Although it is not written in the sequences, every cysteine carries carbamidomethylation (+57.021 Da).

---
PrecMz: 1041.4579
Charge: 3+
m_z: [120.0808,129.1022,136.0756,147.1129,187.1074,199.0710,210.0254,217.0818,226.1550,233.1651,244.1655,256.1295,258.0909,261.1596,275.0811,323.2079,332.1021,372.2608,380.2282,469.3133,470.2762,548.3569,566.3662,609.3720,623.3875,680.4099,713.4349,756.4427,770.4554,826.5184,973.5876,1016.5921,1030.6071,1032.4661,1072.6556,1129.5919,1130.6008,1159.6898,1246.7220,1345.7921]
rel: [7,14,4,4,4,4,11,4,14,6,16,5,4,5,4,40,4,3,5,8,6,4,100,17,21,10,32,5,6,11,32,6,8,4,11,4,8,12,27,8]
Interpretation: unknown
Observed mass: 3121.352 Da

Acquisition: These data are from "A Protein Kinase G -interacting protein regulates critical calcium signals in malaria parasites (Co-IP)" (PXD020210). The sample was taken from Plasmodium berghei anka. Sample details: strain: ANKA; material: gametocytes; extract: anti-HA co-immunoprecipitation.